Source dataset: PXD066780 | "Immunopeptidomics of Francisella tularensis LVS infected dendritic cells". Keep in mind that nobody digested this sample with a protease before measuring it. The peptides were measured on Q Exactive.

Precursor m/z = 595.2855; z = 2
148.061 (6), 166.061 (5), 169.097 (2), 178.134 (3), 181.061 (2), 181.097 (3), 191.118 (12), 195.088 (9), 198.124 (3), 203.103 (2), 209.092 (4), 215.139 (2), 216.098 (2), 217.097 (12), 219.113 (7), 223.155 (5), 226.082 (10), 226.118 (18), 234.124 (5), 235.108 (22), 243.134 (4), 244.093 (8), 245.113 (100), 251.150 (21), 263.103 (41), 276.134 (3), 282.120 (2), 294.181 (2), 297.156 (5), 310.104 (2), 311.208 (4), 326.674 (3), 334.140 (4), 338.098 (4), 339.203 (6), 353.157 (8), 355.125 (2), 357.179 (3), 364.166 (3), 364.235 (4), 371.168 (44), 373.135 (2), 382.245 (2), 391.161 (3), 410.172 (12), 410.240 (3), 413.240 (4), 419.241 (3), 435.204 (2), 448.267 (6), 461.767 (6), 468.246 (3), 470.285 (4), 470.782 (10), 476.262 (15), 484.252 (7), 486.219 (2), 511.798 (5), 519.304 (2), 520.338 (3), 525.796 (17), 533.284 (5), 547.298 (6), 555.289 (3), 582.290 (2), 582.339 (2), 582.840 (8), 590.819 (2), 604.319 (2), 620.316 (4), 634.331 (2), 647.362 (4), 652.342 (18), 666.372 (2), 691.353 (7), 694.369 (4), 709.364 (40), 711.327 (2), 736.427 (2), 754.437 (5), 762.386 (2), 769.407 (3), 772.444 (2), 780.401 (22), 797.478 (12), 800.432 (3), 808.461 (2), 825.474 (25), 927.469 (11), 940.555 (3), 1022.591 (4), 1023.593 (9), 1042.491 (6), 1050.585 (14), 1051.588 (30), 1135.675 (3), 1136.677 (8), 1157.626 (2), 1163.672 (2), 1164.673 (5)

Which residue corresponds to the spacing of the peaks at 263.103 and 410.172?
Observed difference: 147.069. Matching residue: phenylalanine (F). Residue mass: 147.068.

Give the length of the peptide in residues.
The peptide has 12 residues.

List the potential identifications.
FDFAGPAIHGSA
Certainty: 99%

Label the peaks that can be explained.
216.098 = y3-H2O; 226.118 = AGP internal; 235.108 = a2; 263.103 = b2; 276.134 = FAG internal; 282.120 = HGS internal; 297.156 = AGPA internal; 326.674 = y7 2+; 334.140 = DFA internal; 339.203 = GPAI internal; 353.157 = y4-H2O; 371.168 = y4; 391.161 = DFAG internal; 410.172 = b3; 419.241 = PAIH internal; 476.262 = PAIHG internal; 484.252 = y5; 555.289 = y6; 634.331 = y7-H2O; 652.342 = y7; 691.353 = y8-H2O; 709.364 = y8; 762.386 = y9-H2O; 780.401 = y9; 927.469 = y10; 1042.491 = y11